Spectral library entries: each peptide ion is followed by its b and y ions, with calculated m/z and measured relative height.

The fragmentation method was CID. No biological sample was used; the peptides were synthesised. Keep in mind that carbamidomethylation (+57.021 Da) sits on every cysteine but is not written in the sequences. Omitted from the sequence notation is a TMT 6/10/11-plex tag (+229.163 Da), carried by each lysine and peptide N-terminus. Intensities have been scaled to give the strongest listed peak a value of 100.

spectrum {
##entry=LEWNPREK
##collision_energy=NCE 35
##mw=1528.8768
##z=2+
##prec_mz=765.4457
# ProductMz,Int.,Annotation
343.254,38,b1
376.276,42,y1
379.740,9,y4++
436.761,1,y5++
472.297,97,b2
505.318,23,y2
513.290,14,b6++
529.801,100,y6++
577.811,26,b7++
594.322,10,y7++
658.376,38,b3
661.419,6,y3
758.472,60,y4
772.419,50,b4
869.472,3,b5
872.515,34,y5
1025.573,20,b6
1058.594,92,y6
1154.616,37,b7
1187.637,59,y7
}

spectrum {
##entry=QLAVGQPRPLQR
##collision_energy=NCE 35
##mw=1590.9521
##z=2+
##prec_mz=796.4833
# ProductMz,Int.,Annotation
358.229,15,b1
416.262,44,y3
471.313,12,b2
513.314,26,y4
540.330,6,b8++
542.350,21,b3
617.873,6,y11++
641.418,21,b4
645.398,3,b10++
698.440,9,b5
709.427,24,b11++
766.468,100,y6
826.498,21,b6
894.527,3,y7
951.548,6,y8
1079.652,21,b8
1176.705,26,b9
1234.738,6,y11
1417.848,18,b11
}

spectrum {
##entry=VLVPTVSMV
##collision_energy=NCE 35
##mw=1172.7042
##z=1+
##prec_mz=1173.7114
# ProductMz,Int.,Annotation
329.239,3,b1
442.323,39,b2
541.391,100,b3
633.328,14,y6
638.444,1,b4
732.396,3,y7
739.492,13,b5
838.560,32,b6
845.480,2,y8
925.592,22,b7
1056.632,17,b8
}

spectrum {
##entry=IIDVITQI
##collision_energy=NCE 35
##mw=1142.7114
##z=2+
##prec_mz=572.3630
# ProductMz,Int.,Annotation
260.160,11,y2
343.254,4,b1
361.208,28,y3
456.338,3,b2
474.292,5,y4
670.434,22,b4
783.518,100,b5
884.565,36,b6
1012.624,5,b7
}

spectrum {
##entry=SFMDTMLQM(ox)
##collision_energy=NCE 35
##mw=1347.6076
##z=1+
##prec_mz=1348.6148
# ProductMz,Int.,Annotation
464.271,3,b2
595.311,6,b3
710.338,53,b4
811.386,20,b5
942.426,52,b6
1032.420,1,y8
1055.510,72,b7
1183.569,100,b8
}

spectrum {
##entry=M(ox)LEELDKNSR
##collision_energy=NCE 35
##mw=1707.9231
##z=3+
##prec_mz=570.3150
# ProductMz,Int.,Annotation
175.119,2,y1
367.230,100,y4++
376.194,1,y3
377.206,2,b1
424.743,3,y5++
481.285,36,y6++
490.290,2,b2
545.806,16,y7++
610.328,4,y8++
619.332,6,b3
666.870,13,y9++
724.397,4,b8++
733.452,2,y4
748.375,11,b4
767.913,8,b9++
976.486,12,b6
}

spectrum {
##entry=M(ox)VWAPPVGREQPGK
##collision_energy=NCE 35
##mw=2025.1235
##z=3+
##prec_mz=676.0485
# ProductMz,Int.,Annotation
530.350,50,y3
647.377,75,y10++
682.896,50,y11++
733.390,25,b4
775.936,100,y12++
825.470,75,y13++
}

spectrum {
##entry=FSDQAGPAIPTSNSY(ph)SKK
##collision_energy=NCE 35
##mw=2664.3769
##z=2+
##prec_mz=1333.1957
# ProductMz,Int.,Annotation
376.276,10,y1
377.239,3,b1
464.271,2,b2
579.298,20,b3
707.356,6,b4
733.534,4,y2
775.405,8,y9++
778.393,10,b5
820.566,8,y3
831.947,6,y10++
835.415,11,b6
867.466,1,y11++
915.992,3,y12++
932.468,1,b7
944.503,5,y13++
980.021,4,y14++
1003.505,26,b8
1044.051,6,y15++
1063.595,5,y4
1101.564,4,y16++
1116.589,60,b9
1145.080,5,y17++
1145.562,6,b17++
1150.627,5,y5
1213.641,4,b10
1264.670,4,y6
1314.689,100,b11
1351.702,2,y7
1401.721,3,b12
1452.750,8,y8
1515.764,3,b13
1549.803,48,y9
1602.796,1,b14
1662.887,7,y10
1733.924,3,y11
1830.977,5,y12
1887.998,4,y13
1959.035,3,y14
}